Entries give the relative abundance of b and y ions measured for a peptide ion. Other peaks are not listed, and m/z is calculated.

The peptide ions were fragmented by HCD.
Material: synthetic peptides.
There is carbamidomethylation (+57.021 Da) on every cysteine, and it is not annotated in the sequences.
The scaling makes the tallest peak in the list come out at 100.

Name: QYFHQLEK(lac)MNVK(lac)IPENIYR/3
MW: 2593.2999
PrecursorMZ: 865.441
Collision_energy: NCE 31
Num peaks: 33
175.119 11 y1
292.129 3 b2
338.182 5 y2
396.206 11 y6^2
451.266 3 y3
452.748 3 y7^2
565.309 18 y4
573.783 12 b8^2
576.257 4 b4
602.340 1 y9^2
639.303 2 b9^2
659.362 1 y10^2
694.352 4 y5
696.324 4 b10^2
704.315 4 b5
745.858 7 b11^2
791.405 100 y6
817.399 7 b6
845.917 2 b12^2
904.489 38 y7
946.442 14 b7
1015.506 1 b15^2
1072.528 1 b16^2
1104.605 33 y8
1146.558 5 b8
1203.673 5 y9
1277.598 3 b9
1317.716 3 y10
1391.641 2 b10
1448.757 1 y11
1490.710 10 b11
1648.873 1 y12
1690.826 1 b12

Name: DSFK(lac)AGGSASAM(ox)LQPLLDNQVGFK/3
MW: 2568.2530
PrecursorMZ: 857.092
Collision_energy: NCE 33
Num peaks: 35
147.113 4 y1
203.066 2 b2
294.181 3 y2
350.135 3 b3
351.203 13 y3
368.169 2 b7^2
447.204 1 b9^2
450.271 8 y4
460.745 1 y8^2
490.720 1 b10^2
550.251 12 b4
565.814 10 y10^2
578.330 3 y5
599.756 1 b12^2
621.288 6 b5
656.298 1 b13^2
678.309 2 b6
692.373 13 y6
735.331 2 b7
807.400 18 y7
822.363 3 b8
893.400 2 b9
920.484 20 y8
980.432 2 b10
1033.568 8 y9
1051.469 3 b11
1130.620 100 y10
1198.505 4 b12
1258.679 4 y11
1311.589 1 b13
1371.763 5 y12
1439.647 1 b14
1518.798 1 y13
1589.836 1 y14
1676.868 1 y15

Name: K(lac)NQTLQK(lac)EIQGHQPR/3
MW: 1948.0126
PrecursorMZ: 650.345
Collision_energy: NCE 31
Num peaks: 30
175.119 100 y1
272.172 87 y2
297.659 13 y5^2
315.166 100 b2
329.182 7 b5^2
361.688 3 y6^2
400.230 40 y3
418.230 8 y7^2
443.225 40 b3
482.752 13 y8^2
493.269 22 b7^2
537.289 18 y4
544.273 23 b4
557.791 10 b8^2
582.810 45 y9^2
594.311 64 y5
646.839 26 y10^2
657.357 4 b5
703.381 30 y11^2
722.369 58 y6
753.905 48 y12^2
785.415 22 b6
817.934 33 y13^2
835.453 46 y7
874.956 26 y14^2
964.496 38 y8
1114.574 2 b8
1164.612 22 y9
1292.671 26 y10
1405.755 7 y11

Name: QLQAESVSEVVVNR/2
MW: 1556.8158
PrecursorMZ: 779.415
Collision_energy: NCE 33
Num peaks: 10
175.119 100 y1
242.150 10 b2
289.162 8 y2
370.208 10 b3
487.299 8 y4
802.442 23 y7
901.510 7 y8
988.542 15 y9
1117.585 12 y10
1188.622 16 y11